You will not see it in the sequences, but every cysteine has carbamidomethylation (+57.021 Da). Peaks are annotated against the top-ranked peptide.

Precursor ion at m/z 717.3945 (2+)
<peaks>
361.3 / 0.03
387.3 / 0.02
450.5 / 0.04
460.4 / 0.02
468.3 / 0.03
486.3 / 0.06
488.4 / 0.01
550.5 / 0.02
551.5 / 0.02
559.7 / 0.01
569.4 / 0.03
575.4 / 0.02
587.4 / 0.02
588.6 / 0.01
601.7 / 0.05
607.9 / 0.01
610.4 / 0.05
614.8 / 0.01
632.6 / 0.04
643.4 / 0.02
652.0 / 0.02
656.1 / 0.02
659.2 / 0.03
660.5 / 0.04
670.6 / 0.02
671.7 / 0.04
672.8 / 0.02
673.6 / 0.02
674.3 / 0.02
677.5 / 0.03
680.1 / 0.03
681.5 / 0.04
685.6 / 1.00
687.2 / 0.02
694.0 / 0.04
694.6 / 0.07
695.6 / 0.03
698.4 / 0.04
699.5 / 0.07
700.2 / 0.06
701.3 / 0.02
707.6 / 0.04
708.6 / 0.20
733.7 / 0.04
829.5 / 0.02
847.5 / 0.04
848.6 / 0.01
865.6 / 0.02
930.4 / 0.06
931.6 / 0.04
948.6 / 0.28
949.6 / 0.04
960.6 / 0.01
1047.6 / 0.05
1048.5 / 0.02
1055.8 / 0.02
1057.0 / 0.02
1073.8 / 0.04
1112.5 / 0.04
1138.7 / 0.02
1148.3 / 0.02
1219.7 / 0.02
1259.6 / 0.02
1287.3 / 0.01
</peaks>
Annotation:
m/z 361.3: y3
m/z 460.4: y4
m/z 468.3: b5-H2O
m/z 486.3: b5
m/z 569.4: b6-H2O
m/z 587.4: b6
m/z 610.4: y12++
m/z 632.6: y6
m/z 708.6: parent-H2O++
m/z 733.7: y7
m/z 829.5: y8-H2O
m/z 847.5: y8
m/z 848.6: y8 iso1
m/z 948.6: y9
m/z 949.6: y9 iso1
m/z 1047.6: y10
m/z 1048.5: y10 iso1
m/z 1073.8: b11
m/z 1219.7: y12
Potential peptides:
  ITATVTNTGDVTLK - 0.99
Modified residues: none | Molecular formula: C61H108N16O23 | Theoretical neutral mass: 1432.7773 Da | Precursor error: -2.0 ppm | Bonds covered: 8 of 13 | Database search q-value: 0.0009 | Taxon: Serendipita vermifera | Neutral mass: 1432.774 Da | Order taken from the database: I1-T2, A3-T4, G9-D10, T12-K14

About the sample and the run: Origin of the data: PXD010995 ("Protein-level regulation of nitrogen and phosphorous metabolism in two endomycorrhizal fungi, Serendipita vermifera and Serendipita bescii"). Derived from Serendipita vermifera MAFF 305830. The study characterises how two endomycorrhizal Serendipitaceae fungi, Serendipita vermifera and Serendipita bescii, respond at the protein level to nitrogen or phosphorus starvation in vitro. Each fungus was grown in control, nitrogen-starved and phosphorus-starved conditions in biological triplicate, and the culture supernatant proteome was profiled, mostly with duplicate injections. Recorded for this sample: method: 2D LC-MS/MS, LTQ Orbitrap. Digestion protease: trypsin. MS2 resolution: low (0.5 m/z tolerance).